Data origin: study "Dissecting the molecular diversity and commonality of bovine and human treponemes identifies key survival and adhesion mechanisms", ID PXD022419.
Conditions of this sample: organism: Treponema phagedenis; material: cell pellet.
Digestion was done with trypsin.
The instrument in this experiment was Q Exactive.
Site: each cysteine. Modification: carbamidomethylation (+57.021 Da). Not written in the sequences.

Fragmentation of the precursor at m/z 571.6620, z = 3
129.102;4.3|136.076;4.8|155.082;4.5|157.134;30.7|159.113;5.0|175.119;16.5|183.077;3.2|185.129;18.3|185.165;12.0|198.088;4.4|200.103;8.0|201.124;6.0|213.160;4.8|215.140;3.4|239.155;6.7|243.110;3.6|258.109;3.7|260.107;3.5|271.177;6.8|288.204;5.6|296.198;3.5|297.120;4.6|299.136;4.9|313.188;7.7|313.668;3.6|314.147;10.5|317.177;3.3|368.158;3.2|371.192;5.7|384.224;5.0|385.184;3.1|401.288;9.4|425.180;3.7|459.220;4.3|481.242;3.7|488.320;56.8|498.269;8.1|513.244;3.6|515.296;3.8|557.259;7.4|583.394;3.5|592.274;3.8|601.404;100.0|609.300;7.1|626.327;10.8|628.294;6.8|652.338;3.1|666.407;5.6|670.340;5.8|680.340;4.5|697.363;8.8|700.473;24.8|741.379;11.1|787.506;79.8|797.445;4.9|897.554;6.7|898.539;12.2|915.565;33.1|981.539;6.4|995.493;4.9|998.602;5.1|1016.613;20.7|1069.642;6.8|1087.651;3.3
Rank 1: LAQANQATQSVLSLLR (0.99)
Chemical formula: C73H129N23O24
Intensity explained: 79%
Protein: Flagellar filament 33 kDa core protein (P21989)
Position in protein: 271-286
Neutral mass: 1711.964 Da
Cleavage: one end was not made by the enzyme
Ions assigned:
129.102;4.3 ?|136.076;4.8 ?|155.082;4.5 ?|157.134;30.7 a2|159.113;5.0 ?|175.119;16.5 y1|183.077;3.2 ?|185.129;18.3 b2|185.165;12.0 int(VL-CO)|198.088;4.4 ?|200.103;8.0 int(AQ)|201.124;6.0 int(LS)|213.160;4.8 int(VL)|215.140;3.4 ?|239.155;6.7 ?|243.110;3.6 int(NQ)|258.109;3.7 ?|260.107;3.5 ?|271.177;6.8 y2-NH3|288.204;5.6 y2|296.198;3.5 ?|297.120;4.6 ?|299.136;4.9 ?|313.188;7.7 b3|313.668;3.6 ?|314.147;10.5 int(QAN)|317.177;3.3 ?|368.158;3.2 ?|371.192;5.7 ?|384.224;5.0 b4|385.184;3.1 int(AQAN)|401.288;9.4 y3|425.180;3.7 ?|459.220;4.3 ?|481.242;3.7 b5-NH3|488.320;56.8 y4|498.269;8.1 b5|513.244;3.6 ?|515.296;3.8 ?|557.259;7.4 ?|583.394;3.5 y5-H2O|592.274;3.8 ?|601.404;100.0 y5|609.300;7.1 b6-NH3|626.327;10.8 b6|628.294;6.8 ?|652.338;3.1 ?|666.407;5.6 ?|670.340;5.8 ?|680.340;4.5 b7-NH3|697.363;8.8 b7|700.473;24.8 y6|741.379;11.1 ?|787.506;79.8 y7|797.445;4.9 ?|897.554;6.7 y8-H2O|898.539;12.2 y8-NH3|915.565;33.1 y8|981.539;6.4 ?|995.493;4.9 b10-H2O|998.602;5.1 y9-H2O|1016.613;20.7 y9|1069.642;6.8 y10-H2O|1087.651;3.3 y10